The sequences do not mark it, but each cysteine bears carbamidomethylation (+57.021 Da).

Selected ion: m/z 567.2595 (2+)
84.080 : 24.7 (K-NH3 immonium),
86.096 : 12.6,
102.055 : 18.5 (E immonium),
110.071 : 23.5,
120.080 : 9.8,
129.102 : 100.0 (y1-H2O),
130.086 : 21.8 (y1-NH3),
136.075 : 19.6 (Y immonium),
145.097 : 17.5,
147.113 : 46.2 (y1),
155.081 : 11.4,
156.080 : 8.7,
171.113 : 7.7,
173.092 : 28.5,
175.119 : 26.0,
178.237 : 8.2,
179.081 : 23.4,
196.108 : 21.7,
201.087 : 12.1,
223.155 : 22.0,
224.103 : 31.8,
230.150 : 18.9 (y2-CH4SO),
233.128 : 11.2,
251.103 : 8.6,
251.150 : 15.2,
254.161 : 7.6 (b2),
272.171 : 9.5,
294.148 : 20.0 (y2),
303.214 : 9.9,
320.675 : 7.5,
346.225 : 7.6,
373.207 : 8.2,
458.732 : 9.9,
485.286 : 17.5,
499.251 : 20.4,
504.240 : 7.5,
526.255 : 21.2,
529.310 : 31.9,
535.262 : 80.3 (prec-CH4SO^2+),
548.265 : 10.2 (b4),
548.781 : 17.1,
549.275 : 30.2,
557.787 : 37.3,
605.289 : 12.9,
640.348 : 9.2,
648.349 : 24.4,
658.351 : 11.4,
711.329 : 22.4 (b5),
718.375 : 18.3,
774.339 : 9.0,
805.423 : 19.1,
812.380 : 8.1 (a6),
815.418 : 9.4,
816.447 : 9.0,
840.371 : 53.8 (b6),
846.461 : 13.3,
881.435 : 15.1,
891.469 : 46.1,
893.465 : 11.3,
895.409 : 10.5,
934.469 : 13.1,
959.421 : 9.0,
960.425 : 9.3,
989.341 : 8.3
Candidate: RPMYYEM(+15.99)K [0.99]
Modified residues: oxidation on M7
Monoisotopic mass: 1132.5045 Da
Precursor error: -0.1 ppm
Observed mass: 1132.504 Da
Likely co-fragmented peptide: AEEFEPEKR/2 at m/z 567.77, with y1 175.119, b2 201.087, y2 303.214, y4 529.310, y5 658.351, y6 805.423, y7 934.469, b8 960.425

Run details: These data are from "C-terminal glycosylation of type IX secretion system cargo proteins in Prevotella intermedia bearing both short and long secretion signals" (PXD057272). The sample was prepared from Prevotella intermedia ATCC 25611 = DSM 20706. The enzyme used for digestion was trypsin. MS/MS acquired on Orbitrap Fusion Lumos.